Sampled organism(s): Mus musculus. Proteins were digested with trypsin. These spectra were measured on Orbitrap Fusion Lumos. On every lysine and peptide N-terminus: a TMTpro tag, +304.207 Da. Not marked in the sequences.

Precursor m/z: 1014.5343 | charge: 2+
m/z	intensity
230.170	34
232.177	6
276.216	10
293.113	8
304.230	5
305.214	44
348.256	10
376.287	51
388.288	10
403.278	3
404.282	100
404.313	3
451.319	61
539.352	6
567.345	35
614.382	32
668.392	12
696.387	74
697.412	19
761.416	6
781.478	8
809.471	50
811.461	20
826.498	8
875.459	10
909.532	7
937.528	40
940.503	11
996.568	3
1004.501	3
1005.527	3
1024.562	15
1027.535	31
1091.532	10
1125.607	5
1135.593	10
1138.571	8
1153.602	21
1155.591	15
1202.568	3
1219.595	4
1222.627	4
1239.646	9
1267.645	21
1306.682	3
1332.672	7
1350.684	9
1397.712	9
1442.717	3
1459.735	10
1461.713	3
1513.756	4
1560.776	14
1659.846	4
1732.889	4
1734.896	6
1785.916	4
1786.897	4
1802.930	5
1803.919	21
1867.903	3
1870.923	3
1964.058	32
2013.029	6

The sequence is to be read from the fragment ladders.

Charge 2+ and m/z 1014.5343 put the neutral mass of the precursor at 2027.054 Da.

y series (read from the C-terminus; start 19.018, water plus a proton):
y1 451.319: +432.301 = K(+304.21)
y2 614.382: +163.063 = Y
y3 761.416: +147.034 = M(+15.99)
y4 875.459: +114.043 = N
y5 1004.501: +129.042 = E
y6 1091.532: +87.031 = S
y7 1219.595: +128.063 = Q
y8 1332.672: +113.077 = L/I
y9 1461.713: +129.041 = E
Difference between MH+ and the last y ion: 566.35 = a gap that could be V + Y, after taking off the terminal +304.21

From a start of one proton (1.007), the b ions read from the N-terminal end:
b1 404.282: +403.275 = V with the terminal +304.21
b2 567.345: +163.063 = Y
b3 696.387: +129.042 = E
b4 809.471: +113.084 = L/I
b5 937.528: +128.057 = Q
b6 1024.562: +87.034 = S
b7 1153.602: +129.040 = E
b8 1267.645: +114.043 = N
Last b ion to whole peptide (MH+, less water): 742.41 = residues left unassigned

The match is VYELQSENM[+15.9949]YK (calculated mass 2027.053 Da). The steps do not tell L from I, so the letters chosen there are not shown by the ladders.

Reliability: almost certain
Marked peaks: internal-YE (293.113); whole tag (305.214); a1 (376.287); b1 (404.282); y1 (451.319); a2 (539.352); b2 (567.345); y2 (614.382); a3 (668.392); b3 (696.387); y3 (761.416); a4 (781.478); b4 (809.471); y4-CH4SO (811.461); y4 (875.459); a5 (909.532); b5 (937.528); y5-CH4SO (940.503); a6 (996.568); y5 (1004.501); prec-H2O++ (1005.527); b6 (1024.562); y6-CH4SO (1027.535); y6 (1091.532); a7 (1125.607); b7-H2O (1135.593); b7 (1153.602); y7-CH4SO (1155.591); y7-NH3 (1202.568); y7 (1219.595); a8 (1239.646); b8 (1267.645); y8 (1332.672); b9-CH4SO (1350.684); y9-CH4SO (1397.712); y9 (1461.713); y10-CH4SO (1560.776)